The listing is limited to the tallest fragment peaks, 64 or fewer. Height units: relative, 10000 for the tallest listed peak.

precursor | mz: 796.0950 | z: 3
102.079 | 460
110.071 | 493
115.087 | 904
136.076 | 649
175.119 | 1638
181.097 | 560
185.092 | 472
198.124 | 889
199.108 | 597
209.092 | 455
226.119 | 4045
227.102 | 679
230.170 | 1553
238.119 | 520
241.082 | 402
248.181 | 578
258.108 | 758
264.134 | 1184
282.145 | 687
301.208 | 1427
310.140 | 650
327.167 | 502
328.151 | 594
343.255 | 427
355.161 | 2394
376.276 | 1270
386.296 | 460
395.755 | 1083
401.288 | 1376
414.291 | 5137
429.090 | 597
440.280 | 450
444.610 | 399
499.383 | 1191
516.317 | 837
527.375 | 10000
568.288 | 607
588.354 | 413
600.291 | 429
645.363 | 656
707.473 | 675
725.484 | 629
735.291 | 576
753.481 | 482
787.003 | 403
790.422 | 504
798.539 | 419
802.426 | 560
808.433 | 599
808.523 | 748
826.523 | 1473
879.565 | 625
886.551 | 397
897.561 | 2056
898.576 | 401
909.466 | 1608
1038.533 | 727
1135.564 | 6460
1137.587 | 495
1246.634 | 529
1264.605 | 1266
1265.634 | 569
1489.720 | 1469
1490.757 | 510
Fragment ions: [(175.119, "y1"), (401.288, "y3"), (516.317, "y4"), (645.363, "y5"), (909.466, "y7"), (1135.564, "y9"), (568.288, "y9²⁺"), (1264.605, "y10"), (1489.720, "y12"), (301.208, "b1"), (414.291, "b2"), (527.375, "b3"), (725.484, "b5"), (826.523, "b6"), (897.561, "b7"), (707.473, "b5-H2O"), (808.523, "b6-H2O"), (386.296, "a2"), (499.383, "a3"), (790.422, "p-NH3³⁺"), (181.097, "int PT-H2O"), (198.124, "int PQ-CO"), (199.108, "int PT"), (209.092, "int EP-H2O"), (226.119, "int PQ"), (227.102, "int EP"), (258.108, "int QE"), (310.140, "int PET-H2O"), (328.151, "int PET"), (355.161, "int PQE"), (136.076, "immonium Y"), (230.170, "whole tag")]
Putative peptide: [TMT6plex]-ALIPTTAPQEPETYEDIIR
Match confidence: 0.99
Runners-up: n/a
Modifications: a TMT 6/10/11-plex tag on the N-terminus; Monoisotopic mass: 2385.2630 Da; Error: +0.1 ppm; Intensity explained: 74%; Order not fixed by the main ion series: P4-T5, P8-Q9, P11-E12, T13-Y14

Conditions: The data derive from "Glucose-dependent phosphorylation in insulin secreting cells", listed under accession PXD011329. The sample under study is from Rattus norvegicus. Conditions of this sample: strain: INS-1E; material: cell lysate; medium: Krebs-Ringer bicarbonate HEPES buffer; multiplexed conditions: high glucose 16.7 mM and low glucose 2.5 mM at 5, 30 and 60 min. Proteolysis: trypsin. Measurements were performed with LTQ Orbitrap Elite as the instrument.